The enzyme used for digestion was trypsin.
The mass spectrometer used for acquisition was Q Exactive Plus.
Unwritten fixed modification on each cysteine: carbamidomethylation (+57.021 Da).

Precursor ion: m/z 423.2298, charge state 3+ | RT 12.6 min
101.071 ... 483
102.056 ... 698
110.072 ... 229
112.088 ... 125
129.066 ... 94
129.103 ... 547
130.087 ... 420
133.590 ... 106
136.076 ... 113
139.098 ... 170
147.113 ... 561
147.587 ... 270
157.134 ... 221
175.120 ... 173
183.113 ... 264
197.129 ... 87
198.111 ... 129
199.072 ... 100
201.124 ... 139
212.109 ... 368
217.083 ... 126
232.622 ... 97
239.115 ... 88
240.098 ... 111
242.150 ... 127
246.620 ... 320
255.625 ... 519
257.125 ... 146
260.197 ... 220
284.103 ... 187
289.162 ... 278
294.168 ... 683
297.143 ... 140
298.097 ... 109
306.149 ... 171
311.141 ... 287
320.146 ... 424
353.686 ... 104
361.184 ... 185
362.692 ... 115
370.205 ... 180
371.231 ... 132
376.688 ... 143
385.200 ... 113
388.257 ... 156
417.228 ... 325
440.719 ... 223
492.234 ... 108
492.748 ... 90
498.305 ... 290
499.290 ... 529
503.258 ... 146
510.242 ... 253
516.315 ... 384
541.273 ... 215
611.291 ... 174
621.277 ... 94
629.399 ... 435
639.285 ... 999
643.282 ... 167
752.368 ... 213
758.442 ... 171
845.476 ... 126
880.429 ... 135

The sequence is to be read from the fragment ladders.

Converting the precursor at m/z 423.2298 (3+) to neutral mass gives 1266.668 Da.

y-ion ladder, read starting at the C-terminus, from H2O plus a proton (19.018):
y1 147.113: +128.095 = K
y2 260.197: +113.084 = L/I
y3 388.257: +128.060 = Q
y4 516.315: +128.058 = Q
y5 629.399: +113.084 = L/I
y6 758.442: +129.043 = E
y7 845.476: +87.034 = S
Taking the last y ion from MH+ leaves 422.20 = an open gap

In the b series, reading runs from the N-terminus and begins at a proton (1.007):
b2 294.168: +293.161 = maybe H + R; order not shown
b4 510.242: +216.074 = maybe D + T, or E + S; order not shown
b5 639.285: +129.043 = E
b6 752.368: +113.083 = L/I
b7 880.429: +128.061 = Q
From the last b ion up to MH+ less water: 369.24 = an open gap

Given the precursor mass, the b ion at 294.168 and the y ion at 845.476 break bonds that are 129.04 apart: E

Reading, N- to C-terminus: [293.161]ESELQQLK (unresolved stretches are given as masses). I and L are not distinguished.

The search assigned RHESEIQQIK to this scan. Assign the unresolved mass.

293.161 = RH (calculated 293.160)
Total: 1266.668 Da calculated, 1266.668 Da from the precursor.

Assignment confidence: almost certain, 99%
Peak annotations:
ion	m/z
b5	639.285
immonium E	102.056
b2	294.168
y1	147.113
y1-H2O	129.103
y4-NH3	499.290
b4^2	255.625
immonium Q	101.071
y5	629.399
b5^2	320.146
y1-NH3	130.087
y4	516.315
b3^2	212.109
p-H2O^3	417.228
b4-H2O^2	246.620
y4-H2O	498.305
b5-H2O^2	311.141
b2^2	147.587
b4	510.242
immonium H	110.072
b7^2	440.719
y2	260.197
b6	752.368
a5	611.291
y6	758.442
y3	388.257
internal QQ	257.125
b6^2	376.688
b7	880.429
y3-NH3	371.231
internal IQ	242.150
internal ES	217.083
y7	845.476
immonium R-NH3	112.088
b4-H2O	492.234
internal ES-H2O	199.072
b5-H2O	621.277